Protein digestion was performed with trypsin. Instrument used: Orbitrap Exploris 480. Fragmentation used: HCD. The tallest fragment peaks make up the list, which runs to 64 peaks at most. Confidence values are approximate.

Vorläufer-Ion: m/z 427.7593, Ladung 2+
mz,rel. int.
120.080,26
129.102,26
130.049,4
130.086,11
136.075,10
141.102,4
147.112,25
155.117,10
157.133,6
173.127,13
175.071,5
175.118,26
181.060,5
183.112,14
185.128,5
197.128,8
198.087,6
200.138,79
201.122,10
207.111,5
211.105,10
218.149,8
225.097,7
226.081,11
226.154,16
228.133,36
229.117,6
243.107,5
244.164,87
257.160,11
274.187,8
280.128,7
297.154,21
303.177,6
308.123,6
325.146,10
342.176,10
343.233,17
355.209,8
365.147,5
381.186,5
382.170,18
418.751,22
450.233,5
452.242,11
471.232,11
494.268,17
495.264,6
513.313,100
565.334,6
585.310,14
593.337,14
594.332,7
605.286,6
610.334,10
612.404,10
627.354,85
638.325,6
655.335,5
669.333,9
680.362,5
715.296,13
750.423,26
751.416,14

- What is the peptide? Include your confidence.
  QNVGIVPK (prob. 99%)

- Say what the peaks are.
  147.112 y1; 244.164 y2; 343.233 y3; 612.404 y6; 243.107 b2; 342.176 b3; 129.102 y1-H2O; 130.086 y1-NH3; 226.154 y2-H2O; 355.209 y7-NH3^2+; 225.097 b2-H2O; 226.081 b2-NH3; 325.146 b3-NH3; 381.186 b4-H2O; 382.170 b4-NH3; 494.268 b5-H2O; 593.337 b6-H2O; 418.751 parent-H2O^2+

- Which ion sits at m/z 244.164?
  The ion y2 accounts for m/z 244.164: the last 2 residues (PK), charge 1+.